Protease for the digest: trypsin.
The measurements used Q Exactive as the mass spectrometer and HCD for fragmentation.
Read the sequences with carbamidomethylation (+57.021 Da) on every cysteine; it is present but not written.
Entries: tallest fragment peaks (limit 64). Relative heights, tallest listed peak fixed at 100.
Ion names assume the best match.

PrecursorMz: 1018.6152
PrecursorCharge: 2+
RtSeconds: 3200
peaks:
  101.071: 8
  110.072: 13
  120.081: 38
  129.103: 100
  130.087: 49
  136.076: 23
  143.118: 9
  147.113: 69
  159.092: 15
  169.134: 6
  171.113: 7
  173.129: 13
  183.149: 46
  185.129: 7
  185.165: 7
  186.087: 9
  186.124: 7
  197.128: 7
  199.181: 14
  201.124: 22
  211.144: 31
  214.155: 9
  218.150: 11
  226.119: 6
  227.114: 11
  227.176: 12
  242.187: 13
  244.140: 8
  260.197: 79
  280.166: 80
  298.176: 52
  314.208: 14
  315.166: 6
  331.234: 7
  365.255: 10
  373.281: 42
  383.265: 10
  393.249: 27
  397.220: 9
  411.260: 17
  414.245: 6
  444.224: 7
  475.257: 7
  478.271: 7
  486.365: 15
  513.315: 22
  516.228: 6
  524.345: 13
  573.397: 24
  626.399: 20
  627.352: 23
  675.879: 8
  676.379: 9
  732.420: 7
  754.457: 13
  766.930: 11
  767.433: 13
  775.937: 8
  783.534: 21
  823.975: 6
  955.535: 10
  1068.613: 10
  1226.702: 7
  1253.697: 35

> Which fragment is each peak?
y1 +K 147.11 | y2 +L 260.20 | y3 +L 373.28 | y4 +L 486.37 | y5 +S 573.40 | y7 +PL 783.53 | b2 +SR 244.14 | b4 +VA 414.25 | b5 +V 513.32 | b6 +L 626.40 | b8 +GA 754.46 | b11 +SGG 955.54 | b11++ 478.27 | b12 +I 1068.61 | b14 +GQ 1253.70 | b14++ 627.35 | b15++ +P 675.88 | b16++ +L 732.42 | b17++ +S 775.94 | y1-H2O 129.10 | y1-NH3 130.09 | y2-H2O 242.19 | b2-NH3 227.11 | b4-NH3 397.22 | b17-H2O++ 766.93 | int(VA-CO) 143.12 | int(VA) 171.11 | int(LS-CO) 173.13 | int(PL-CO) 183.15 | int(GQ) 186.09 | int(LL-CO) 199.18 | int(LS) 201.12 | int(PL) 211.14 | int(QP) 226.12 | int(LL) 227.18 | int(PLS-H2O) 280.17 | int(PLS) 298.18 | int(LSL) 314.21 | int(SGGI) 315.17 | int(VAVL) 383.27 | int(PLSL) 411.26 | int(PLSLL) 524.35 | Q immonium 101.07 | b15++ isotope 676.38 | b17-H2O++ isotope 767.43

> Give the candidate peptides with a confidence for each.
SRVAVLGASGGIGQPLSLLLK (99%)

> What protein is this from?
Malate dehydrogenase (BOX15_Mlig032304g3, A0A267H613), residues 33 to 53; number of other genes with the same peptide: 3.